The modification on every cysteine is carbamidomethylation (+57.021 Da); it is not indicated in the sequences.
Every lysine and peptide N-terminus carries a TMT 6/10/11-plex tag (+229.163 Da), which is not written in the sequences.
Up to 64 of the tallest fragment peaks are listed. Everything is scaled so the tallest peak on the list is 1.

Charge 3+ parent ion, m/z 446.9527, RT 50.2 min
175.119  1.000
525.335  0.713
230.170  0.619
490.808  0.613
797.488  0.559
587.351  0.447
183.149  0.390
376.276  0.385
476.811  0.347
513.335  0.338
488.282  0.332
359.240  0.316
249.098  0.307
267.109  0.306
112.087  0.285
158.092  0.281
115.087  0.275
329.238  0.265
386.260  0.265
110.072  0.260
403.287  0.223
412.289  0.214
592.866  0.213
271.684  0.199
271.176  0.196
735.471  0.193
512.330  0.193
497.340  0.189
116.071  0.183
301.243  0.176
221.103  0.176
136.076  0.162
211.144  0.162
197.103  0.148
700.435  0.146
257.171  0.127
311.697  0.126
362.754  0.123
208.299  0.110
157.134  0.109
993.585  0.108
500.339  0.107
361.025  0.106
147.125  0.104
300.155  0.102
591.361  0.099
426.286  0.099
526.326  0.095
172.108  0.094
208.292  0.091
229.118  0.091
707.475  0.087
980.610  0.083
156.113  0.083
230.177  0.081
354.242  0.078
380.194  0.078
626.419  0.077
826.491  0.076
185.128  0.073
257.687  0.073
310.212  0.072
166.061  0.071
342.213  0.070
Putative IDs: {"VGRPIVEALR": 0.99}
Monoisotopic mass: 1337.8346 Da
Precursor mass error: +1.2 ppm
Backbone bonds with an ion: 9 of 9
Measured neutral mass: 1337.836 Da
Residues whose order the peaks leave open: none
Interpreted peaks:
175.119 y1
359.240 y3
488.282 y4
587.351 y5
700.435 y6
797.488 y7
329.238 b1
386.260 b2
271.684 b3(2+)
426.286 b6(2+)
980.610 b7
490.808 b7(2+)
526.326 b8(2+)
158.092 y1-17
271.176 y2-17
342.213 y3-17
993.585 y9-17
525.335 b3-17
311.697 b4-17(2+)
735.471 b5-17
301.243 a1
157.134 internal-AL-28
183.149 internal-PI-28
185.128 internal-AL
211.144 internal-PI
229.118 internal-VE
300.155 internal-VEA
310.212 internal-PIV
112.087 immonium R-17
230.170 cleaved tag

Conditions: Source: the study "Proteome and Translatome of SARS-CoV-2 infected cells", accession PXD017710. The sample was sourced from Homo sapiens. Recorded for this sample: run type: fraction series; material: cells; fraction: 6. Peptides were produced with trypsin as the protease. MS instrument: Q Exactive HF | fragmentation: HCD.